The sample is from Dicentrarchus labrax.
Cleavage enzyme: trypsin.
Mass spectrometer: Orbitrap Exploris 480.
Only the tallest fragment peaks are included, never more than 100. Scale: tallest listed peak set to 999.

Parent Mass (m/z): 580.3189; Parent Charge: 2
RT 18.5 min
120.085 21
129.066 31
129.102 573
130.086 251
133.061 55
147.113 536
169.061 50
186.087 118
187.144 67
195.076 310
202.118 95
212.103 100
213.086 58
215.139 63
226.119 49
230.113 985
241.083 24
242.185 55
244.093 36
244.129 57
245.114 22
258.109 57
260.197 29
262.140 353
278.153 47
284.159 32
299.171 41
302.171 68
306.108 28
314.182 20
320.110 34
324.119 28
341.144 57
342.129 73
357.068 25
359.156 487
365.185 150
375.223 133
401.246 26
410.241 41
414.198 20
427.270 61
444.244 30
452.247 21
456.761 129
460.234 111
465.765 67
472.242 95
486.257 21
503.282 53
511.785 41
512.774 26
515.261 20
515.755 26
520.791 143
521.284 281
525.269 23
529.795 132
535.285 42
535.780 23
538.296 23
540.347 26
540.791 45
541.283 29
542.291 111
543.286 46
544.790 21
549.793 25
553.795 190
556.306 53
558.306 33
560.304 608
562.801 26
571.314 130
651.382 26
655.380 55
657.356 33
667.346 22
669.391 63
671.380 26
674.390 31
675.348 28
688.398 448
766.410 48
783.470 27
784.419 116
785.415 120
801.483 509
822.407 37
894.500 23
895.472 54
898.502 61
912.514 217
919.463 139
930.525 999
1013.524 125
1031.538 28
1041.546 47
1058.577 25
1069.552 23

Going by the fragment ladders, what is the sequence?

The precursor ion (m/z 580.3189, charge 2+) has a neutral mass of 1158.623 Da.

Stepping through the y ions from the C-terminus, beginning from water plus a proton (19.018):
y1 147.113: +128.095 = K
y2 262.140: +115.027 = D
y3 375.223: +113.083 = L/I
y4 503.282: +128.059 = Q
y5 560.304: +57.022 = G
y6 688.398: +128.094 = K
y7 801.483: +113.085 = L/I
y8 930.525: +129.042 = E
y9 1058.577: +128.052 = Q
From the last y ion to the intact peptide (MH+): 101.05 = T

Stepping through the b ions from the N-terminus, beginning from a proton (1.007):
b2 230.113: +229.106 = tentatively Q + T, order unknown
b3 359.156: +129.043 = E
b4 472.242: +113.086 = L/I
b6 657.356: +185.114 = tentatively G + K, order unknown
b7 785.415: +128.059 = Q
b8 898.502: +113.087 = L/I
b9 1013.524: +115.022 = D
Last b ion to MH+ minus water: 128.10 = K

The match is the peptide TQELKGQLDK. Its calculated mass is 1158.624 Da. The masses do not tell L from I, so that choice is not read from the ladders.

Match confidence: 99%
Peak labels: [(930.53, "y8"), (230.11, "b2"), (560.30, "y5"), (129.10, "y1-H2O"), (147.11, "y1"), (801.48, "y7"), (359.16, "b3"), (688.40, "y6"), (262.14, "y2"), (521.28, "y9-NH3++"), (130.09, "y1-NH3"), (912.51, "y8-H2O"), (520.79, "y9-H2O++"), (375.22, "y3"), (529.80, "y9++"), (571.31, "precursor-H2O++"), (456.76, "y8-H2O++"), (1013.52, "b9"), (785.42, "b7"), (186.09, "internal GQ"), (542.29, "y5-H2O"), (212.10, "b2-H2O"), (202.12, "a2"), (472.24, "b4"), (342.13, "b3-NH3"), (465.77, "y8++"), (898.50, "b8"), (213.09, "b2-NH3"), (244.13, "y2-H2O"), (341.14, "b3-H2O"), (258.11, "internal QE"), (242.19, "internal LK"), (503.28, "y4"), (299.17, "internal GQL"), (657.36, "b6"), (444.24, "a4"), (783.47, "y7-H2O"), (401.25, "y7++"), (1058.58, "y9"), (245.11, "y2-NH3"), (486.26, "y4-NH3"), (414.20, "internal GQLD"), (314.18, "internal KGQ")]